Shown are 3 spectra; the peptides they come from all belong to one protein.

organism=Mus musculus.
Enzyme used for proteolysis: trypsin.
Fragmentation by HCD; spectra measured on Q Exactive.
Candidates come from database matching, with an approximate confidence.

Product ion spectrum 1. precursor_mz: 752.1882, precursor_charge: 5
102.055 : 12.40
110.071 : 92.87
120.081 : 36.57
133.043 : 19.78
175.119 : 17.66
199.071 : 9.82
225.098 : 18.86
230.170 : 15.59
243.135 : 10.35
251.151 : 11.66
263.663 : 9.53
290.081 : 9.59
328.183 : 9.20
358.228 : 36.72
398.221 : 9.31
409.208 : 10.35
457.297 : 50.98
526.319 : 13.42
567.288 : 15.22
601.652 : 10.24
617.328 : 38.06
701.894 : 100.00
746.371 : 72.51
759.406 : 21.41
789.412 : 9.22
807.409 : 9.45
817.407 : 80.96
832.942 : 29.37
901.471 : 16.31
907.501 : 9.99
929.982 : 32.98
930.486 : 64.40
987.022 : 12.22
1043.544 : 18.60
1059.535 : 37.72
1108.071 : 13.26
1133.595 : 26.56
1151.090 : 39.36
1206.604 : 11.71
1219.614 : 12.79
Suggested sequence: (tmt)-QVC(cam)EALEFLHSQNIGHFDIRPENIIYQTR [99%]
Annotation:
y11^2+ 701.89
Imm-H 110.07
b5 817.41
b4 746.37
b6 930.49
b2 457.30
y19^2+ 1151.09
b3 617.33
b7 1059.54
b1 358.23
Imm-F 120.08
y15^2+ 929.98
y13^2+ 832.94
y9 1133.60
y12^2+ 759.41
Imm-C(cam) 133.04
internal HS 225.10
y17^2+ 1043.54
y1 175.12
y14^2+ 901.47
intact tag 230.17
y4 567.29
y20^2+ 1219.61
Imm-E 102.06
b8 1206.60
internal LH 251.15
internal LE 243.14
y7 907.50
internal C(cam)E 290.08
internal FLH 398.22
a5 789.41

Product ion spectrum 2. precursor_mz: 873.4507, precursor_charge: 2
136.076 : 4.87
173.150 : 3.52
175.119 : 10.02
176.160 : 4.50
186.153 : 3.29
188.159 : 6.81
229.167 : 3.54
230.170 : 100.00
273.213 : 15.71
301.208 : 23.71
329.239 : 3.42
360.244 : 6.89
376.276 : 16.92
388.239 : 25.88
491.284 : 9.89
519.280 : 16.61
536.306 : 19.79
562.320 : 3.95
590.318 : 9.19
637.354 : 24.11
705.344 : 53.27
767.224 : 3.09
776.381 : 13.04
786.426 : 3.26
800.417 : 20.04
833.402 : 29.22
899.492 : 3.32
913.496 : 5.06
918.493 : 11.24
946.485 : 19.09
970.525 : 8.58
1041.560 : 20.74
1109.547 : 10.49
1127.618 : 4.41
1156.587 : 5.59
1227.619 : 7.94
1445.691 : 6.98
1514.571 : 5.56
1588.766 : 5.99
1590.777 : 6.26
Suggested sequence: (tmt)-ASMADAGLYTC(cam)K(tmt) [99%]
Annotation:
intact tag 230.17
b5 705.34
b7 833.40
b2 388.24
y3 637.35
b1 301.21
y7 1041.56
y4 800.42
y2 536.31
b8 946.49
y1 376.28
b3 519.28
a1 273.21
b6 776.38
a8 918.49
b9 1109.55
a3 491.28
b4 590.32
y6 970.53
y9 1227.62
y11 1445.69
a2 360.24
y8 1156.59
y5 913.50
Imm-Y 136.08
a4 562.32

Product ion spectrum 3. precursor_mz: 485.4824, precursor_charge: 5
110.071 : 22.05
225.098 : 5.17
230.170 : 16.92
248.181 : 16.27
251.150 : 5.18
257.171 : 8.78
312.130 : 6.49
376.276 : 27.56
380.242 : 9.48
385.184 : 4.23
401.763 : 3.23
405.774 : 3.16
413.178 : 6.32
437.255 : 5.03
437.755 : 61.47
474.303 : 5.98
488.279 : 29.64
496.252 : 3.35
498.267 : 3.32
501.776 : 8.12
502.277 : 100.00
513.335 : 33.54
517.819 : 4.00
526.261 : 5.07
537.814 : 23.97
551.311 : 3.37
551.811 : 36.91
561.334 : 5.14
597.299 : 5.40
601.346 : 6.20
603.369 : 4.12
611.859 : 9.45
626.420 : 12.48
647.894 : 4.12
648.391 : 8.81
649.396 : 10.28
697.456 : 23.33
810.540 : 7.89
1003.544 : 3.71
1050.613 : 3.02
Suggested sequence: (tmt)-K(tmt)GDDEVVTSSHLAIHK(tmt) [99%]
Annotation:
b5^2+ 502.28
b4^2+ 437.76
b6^2+ 551.81
y2 513.34
y1 376.28
y4 697.46
Imm-H 110.07
intact tag 230.17
y3 626.42
b3^2+ 380.24
y9^2+ 611.86
y2^2+ 257.17
y5 810.54
internal SSH 312.13
internal TSSH 413.18
b7^2+ 601.35
y6^2+ 474.30
internal HL 251.15
internal SH 225.10
y8^2+ 561.33
y7^2+ 517.82
b5 1003.54
y5^2+ 405.77

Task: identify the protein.
Titin (Ttn, A2ASS6).